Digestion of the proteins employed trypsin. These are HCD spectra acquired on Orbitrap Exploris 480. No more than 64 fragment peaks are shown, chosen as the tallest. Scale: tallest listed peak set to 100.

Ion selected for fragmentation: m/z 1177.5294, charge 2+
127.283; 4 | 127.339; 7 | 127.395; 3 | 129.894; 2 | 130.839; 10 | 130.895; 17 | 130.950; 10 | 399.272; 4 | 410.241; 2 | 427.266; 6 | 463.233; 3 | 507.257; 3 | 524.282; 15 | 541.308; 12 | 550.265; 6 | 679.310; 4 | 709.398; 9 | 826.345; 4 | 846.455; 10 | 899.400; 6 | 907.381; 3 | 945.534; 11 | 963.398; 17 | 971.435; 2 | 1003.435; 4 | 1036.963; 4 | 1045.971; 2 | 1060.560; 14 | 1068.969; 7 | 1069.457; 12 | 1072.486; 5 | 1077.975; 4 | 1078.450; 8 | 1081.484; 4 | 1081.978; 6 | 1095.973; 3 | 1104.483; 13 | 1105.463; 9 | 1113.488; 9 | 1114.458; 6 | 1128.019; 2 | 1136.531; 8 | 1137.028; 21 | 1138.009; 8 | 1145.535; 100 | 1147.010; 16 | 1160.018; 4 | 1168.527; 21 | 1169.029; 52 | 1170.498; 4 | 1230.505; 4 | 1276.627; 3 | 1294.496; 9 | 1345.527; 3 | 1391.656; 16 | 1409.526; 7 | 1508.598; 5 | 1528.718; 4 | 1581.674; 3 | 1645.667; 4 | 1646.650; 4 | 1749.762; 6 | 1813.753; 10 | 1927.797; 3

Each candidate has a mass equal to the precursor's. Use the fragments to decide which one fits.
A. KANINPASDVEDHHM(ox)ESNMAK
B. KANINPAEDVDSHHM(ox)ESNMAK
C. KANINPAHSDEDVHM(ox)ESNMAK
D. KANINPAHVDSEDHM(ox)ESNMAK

D fits best. Compare the matched b and y ions: 19 for A, 19 for B, 21 for C and 27 for D.

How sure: 0.99
Labelled peaks:
- a4, 399.272
- b4-NH3, 410.241
- b4, 427.266
- y4, 463.233
- b5-NH3, 524.282
- b5, 541.308
- y5, 550.265
- y6, 679.310
- b7, 709.398
- y7, 826.345
- b8, 846.455
- y8-CH4SO, 899.400
- y16++, 907.381
- b9, 945.534
- y8, 963.398
- b18++, 1003.435
- y19-CH4SO++, 1045.971
- b10, 1060.560
- b19++, 1068.969
- y19-NH3++, 1069.457
- y19++, 1077.975
- y9, 1078.450
- y20-CH4SO++, 1081.484
- y20-CH4SO++ iso1, 1081.978
- b20-NH3++, 1095.973
- b20++, 1104.483
- y20++, 1113.488
- parent-CH4SO++, 1145.535
- parent-H2O++, 1168.527
- parent-NH3++, 1169.029
- y11-CH4SO, 1230.505
- b12, 1276.627
- y11, 1294.496
- y12-CH4SO, 1345.527
- b13, 1391.656
- y12, 1409.526
- y13, 1508.598
- b14, 1528.718
- y14-CH4SO, 1581.674
- y14, 1645.667
- y16-CH4SO, 1749.762
- y16, 1813.753
- y17, 1927.797